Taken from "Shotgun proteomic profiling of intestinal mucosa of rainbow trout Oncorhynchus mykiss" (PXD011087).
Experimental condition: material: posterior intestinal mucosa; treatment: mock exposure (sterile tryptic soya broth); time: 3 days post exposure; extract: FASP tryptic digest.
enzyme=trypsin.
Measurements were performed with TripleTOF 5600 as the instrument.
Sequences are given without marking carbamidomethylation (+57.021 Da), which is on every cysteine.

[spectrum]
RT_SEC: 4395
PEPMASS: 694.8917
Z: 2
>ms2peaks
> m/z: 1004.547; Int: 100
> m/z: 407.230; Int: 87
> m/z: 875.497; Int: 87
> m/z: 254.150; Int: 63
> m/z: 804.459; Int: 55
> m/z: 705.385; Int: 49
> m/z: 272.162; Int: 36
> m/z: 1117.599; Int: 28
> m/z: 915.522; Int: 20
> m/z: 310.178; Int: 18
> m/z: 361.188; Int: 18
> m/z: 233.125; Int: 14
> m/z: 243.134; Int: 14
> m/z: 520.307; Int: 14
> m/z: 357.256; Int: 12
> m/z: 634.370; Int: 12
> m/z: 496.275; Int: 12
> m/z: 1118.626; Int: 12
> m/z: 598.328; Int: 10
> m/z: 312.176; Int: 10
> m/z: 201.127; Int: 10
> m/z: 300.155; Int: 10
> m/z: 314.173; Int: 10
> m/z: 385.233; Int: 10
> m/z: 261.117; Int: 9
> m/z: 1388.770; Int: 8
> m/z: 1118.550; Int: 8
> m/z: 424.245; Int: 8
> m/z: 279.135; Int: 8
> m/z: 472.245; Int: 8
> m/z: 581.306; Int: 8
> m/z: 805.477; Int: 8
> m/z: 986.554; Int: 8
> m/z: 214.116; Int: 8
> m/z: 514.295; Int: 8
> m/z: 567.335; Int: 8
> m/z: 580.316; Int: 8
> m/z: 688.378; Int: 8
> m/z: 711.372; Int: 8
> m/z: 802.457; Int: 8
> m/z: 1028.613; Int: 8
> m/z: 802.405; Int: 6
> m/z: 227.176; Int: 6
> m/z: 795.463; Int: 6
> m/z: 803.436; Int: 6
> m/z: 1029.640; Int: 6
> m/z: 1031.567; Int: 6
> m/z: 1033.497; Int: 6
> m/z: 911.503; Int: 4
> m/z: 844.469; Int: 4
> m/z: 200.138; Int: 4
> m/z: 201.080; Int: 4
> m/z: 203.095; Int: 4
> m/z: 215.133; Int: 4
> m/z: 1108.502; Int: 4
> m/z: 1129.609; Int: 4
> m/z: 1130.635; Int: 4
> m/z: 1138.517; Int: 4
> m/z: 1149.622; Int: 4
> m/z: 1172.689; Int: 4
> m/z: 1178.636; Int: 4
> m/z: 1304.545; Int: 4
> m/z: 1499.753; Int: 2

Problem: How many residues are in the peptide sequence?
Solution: 13 residues in total.

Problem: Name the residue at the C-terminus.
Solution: K (lysine).

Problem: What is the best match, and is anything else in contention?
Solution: ASLLEAVANLPYK, confident, 99%

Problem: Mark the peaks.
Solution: 227.176 = internal-LL | 243.134 = internal-LE | 254.150 = b3-H2O | 272.162 = b3 | 300.155 = internal-EAV | 310.178 = y2 | 314.173 = internal-LEA | 407.230 = y3 | 496.275 = b5-H2O | 514.295 = b5 | 520.307 = y4 | 688.378 = y6-NH3 | 705.385 = y6 | 804.459 = y7 | 875.497 = y8 | 1004.547 = y9

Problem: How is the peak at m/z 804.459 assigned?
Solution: The signal at m/z 804.459 corresponds to y7, namely the last 7 residues (VANLPYK), charge 1+.